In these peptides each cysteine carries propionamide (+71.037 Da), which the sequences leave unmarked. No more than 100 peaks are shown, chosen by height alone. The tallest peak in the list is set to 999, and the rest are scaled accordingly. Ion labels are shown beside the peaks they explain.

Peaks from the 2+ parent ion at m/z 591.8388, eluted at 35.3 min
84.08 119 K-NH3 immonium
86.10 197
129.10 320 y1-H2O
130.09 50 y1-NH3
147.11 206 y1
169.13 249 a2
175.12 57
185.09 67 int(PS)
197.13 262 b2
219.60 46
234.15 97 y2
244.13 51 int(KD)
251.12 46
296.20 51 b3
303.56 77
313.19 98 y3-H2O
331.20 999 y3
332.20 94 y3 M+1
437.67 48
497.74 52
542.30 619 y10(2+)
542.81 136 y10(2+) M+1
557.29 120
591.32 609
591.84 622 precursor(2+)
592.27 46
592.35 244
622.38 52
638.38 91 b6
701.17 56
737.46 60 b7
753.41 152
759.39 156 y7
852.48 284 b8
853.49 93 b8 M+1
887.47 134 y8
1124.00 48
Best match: VPVKDVVDPSK - 99%
Molecular formula: C53H91N13O17 | Bond coverage: 9 of 10 | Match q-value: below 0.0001 | Precursor neutral mass: 1181.663 Da

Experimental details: Species sampled: Bos taurus. Conditions of this sample: strain: German Holstein; material: kidney cortex and medulla; medium: total mixed ration, 15% crude protein. Protease: trypsin. For these measurements the instrument was Q Exactive HF.